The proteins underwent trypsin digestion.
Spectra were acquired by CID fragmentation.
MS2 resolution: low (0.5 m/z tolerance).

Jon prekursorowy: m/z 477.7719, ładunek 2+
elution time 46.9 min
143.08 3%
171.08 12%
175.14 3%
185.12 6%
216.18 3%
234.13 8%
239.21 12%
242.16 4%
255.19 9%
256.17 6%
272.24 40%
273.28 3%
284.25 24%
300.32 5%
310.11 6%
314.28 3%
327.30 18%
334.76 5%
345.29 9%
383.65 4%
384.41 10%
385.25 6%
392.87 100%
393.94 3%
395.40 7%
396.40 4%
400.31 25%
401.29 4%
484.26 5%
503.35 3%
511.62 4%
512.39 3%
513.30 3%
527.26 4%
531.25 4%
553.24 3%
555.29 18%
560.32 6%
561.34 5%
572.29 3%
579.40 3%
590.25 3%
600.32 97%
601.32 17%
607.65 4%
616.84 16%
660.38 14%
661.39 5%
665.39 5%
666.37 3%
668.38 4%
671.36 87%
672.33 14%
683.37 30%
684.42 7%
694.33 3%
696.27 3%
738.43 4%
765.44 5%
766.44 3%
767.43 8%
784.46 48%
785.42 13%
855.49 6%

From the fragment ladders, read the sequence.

Neutral mass 953.529 Da (precursor m/z 477.7719, 2+).

The y series is read from the C-terminus and starts from water plus a proton (19.018):
y1 175.14: +156.12 = R
y2 272.24: +97.10 = P
y3 400.31: +128.07 = K/Q
y5 600.32: +200.01 = a gap that may be A + E, or L/I + S, or T + V (this step gives no order)
y6 671.36: +71.04 = A
y7 784.46: +113.10 = L/I
y8 855.49: +71.03 = A
MH+ minus the last y ion: 99.05 = V

Stepping through the b ions from the N-terminus, beginning from a proton (1.007):
b2 171.08: +170.07 = a gap that may be A + V, or G + L/I (this step gives no order)
b3 284.25: +113.17 = L/I
b5 484.26: +200.01 = a gap that may be A + E, or L/I + S, or T + V (this step gives no order)
b6 555.29: +71.03 = A
b7 683.37: +128.08 = K/Q
From the final b ion to the full peptide (MH+, water subtracted): 253.16 = a gap that may be P + R (this step gives no order)

Between the cleavages of b 484.26 and y 600.32, by the precursor mass: 129.04 = E

Peptide matched to the spectrum: VALAEAQPR, computed mass 953.529 Da. The steps do not tell L from I or K from Q, so the letters chosen there are not shown by the ladders.

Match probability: 99%
Fragment matches:
143.08,a(2)
171.08,b(2)
175.14,y(1)
255.19,y(2)-NH3
272.24,y(2)
284.25,b(3)
327.30,a(4) or y(6)-H2O++
392.87,y(7)++
400.31,y(3)
401.29,y(3) isotope
484.26,b(5)
555.29,b(6)
600.32,y(5)
601.32,y(5) isotope
665.39,b(7)-H2O
671.36,y(6)
672.33,y(6) isotope
683.37,b(7)
684.42,b(7) isotope
767.43,y(7)-NH3
784.46,y(7)
785.42,y(7) isotope
855.49,y(8)